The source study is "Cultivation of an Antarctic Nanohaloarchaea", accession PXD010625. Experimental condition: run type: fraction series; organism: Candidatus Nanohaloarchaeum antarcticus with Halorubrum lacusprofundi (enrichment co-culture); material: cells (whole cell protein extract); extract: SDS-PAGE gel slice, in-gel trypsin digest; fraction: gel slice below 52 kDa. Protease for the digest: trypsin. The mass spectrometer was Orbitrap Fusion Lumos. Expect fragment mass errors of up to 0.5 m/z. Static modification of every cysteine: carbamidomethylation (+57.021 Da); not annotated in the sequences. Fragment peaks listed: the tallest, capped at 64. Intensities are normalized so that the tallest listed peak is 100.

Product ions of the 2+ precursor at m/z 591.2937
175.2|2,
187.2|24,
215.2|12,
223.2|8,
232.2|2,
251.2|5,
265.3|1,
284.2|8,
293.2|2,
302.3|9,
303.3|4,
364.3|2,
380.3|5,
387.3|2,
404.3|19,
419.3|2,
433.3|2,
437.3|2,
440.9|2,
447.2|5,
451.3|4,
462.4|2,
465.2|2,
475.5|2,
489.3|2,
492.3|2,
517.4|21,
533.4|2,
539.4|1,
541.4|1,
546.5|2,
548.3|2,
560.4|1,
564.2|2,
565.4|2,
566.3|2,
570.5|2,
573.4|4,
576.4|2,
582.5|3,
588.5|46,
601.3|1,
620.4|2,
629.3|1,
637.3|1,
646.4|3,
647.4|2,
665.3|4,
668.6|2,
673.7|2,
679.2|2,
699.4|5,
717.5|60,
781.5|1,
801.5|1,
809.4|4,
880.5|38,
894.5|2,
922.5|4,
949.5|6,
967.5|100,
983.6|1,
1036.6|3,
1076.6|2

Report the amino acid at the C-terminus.
Arginine, R.

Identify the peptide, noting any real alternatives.
DVSYEAITAGR, very strong, 99%

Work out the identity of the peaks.
- a2, 187.2
- b2, 215.2
- b3-H2O, 284.2
- b3, 302.3
- y3, 303.3
- y4, 404.3
- y8²⁺, 440.9
- b4-H2O, 447.2
- y5, 517.4
- a5, 566.3
- prec-H2O²⁺, 582.5
- y6, 588.5
- b6, 665.3
- y7-H2O, 699.4
- y7, 717.5
- y8, 880.5
- a9, 922.5
- y9-H2O, 949.5
- y9, 967.5